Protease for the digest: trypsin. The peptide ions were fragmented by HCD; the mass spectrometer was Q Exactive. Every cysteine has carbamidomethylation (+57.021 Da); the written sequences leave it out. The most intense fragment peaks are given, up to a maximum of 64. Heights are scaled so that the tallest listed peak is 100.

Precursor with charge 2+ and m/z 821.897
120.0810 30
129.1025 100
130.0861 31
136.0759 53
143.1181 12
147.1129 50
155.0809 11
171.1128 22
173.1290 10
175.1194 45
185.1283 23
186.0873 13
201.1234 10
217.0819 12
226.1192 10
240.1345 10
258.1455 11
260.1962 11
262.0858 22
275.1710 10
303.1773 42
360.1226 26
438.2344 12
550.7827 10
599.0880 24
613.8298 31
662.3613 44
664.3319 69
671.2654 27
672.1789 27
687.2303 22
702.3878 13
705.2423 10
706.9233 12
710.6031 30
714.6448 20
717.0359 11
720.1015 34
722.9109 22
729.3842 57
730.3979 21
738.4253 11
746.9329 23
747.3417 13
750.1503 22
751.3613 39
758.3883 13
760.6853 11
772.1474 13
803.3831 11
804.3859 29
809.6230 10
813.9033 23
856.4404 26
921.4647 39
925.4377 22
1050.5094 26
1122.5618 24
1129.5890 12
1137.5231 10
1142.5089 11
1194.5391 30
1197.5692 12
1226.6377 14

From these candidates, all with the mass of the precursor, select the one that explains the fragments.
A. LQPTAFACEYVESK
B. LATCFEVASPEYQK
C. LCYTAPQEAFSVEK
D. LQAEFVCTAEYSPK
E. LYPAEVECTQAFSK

B (LATCFEVASPEYQK). b and y ions that find a matching peak: 2 for A, 9 for B, 1 for C, 1 for D and 1 for E.

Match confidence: secure
Peaks accounted for: imm(F) at 120.0810, y1-H2O at 129.1025, y1-NH3 at 130.0861, imm(Y) at 136.0759, y1 at 147.1129, b2 at 185.1283, y2-NH3 at 258.1455, y2 at 275.1710, y3 at 438.2344, y5 at 664.3319, y6 at 751.3613, y7-H2O at 804.3859, y8 at 921.4647, y9 at 1050.5094, y10 at 1197.5692